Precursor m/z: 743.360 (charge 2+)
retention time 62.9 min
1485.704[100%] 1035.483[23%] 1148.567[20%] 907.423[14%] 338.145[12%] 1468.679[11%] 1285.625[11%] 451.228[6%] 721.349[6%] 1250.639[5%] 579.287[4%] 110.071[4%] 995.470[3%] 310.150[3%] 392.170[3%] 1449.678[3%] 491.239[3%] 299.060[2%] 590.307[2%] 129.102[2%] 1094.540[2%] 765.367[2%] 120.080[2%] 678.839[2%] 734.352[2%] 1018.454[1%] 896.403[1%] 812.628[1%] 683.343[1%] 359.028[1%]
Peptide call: (+42.01)-SAHLQWMVVRNC
Est. probability: 0.99
Mods: acetylation on the N-terminus
Calculated mass: 1484.7017 Da
Bonds covered: 10 of 11
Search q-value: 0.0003
From protein: Large ribosomal subunit protein eL28 (RPL28, Q3T0L7)
Measured neutral mass: 1484.705 Da
Ion assignments: y(3) (392.17) | y(4) (491.24) | y(5) (590.31) | y(6) (721.35) | y(7) (907.42) | y(8) (1035.48) | y(9) (1148.57) | y(10) (1285.63) | y(11)++ (678.84) | b(3) (338.15) | b(4) (451.23) | b(5) (579.29) | b(6) (765.37) | b(7) (896.40) | b(8) (995.47) | b(9) (1094.54) | b(10) (1250.64) | y(8)-NH3 (1018.45) | a(3) (310.15) | precursor-H2O++ (734.35) | precursor (1485.70) | immonium H (110.07)

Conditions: The sample originates from Bos taurus. These peptides were analyzed without prior protease digestion.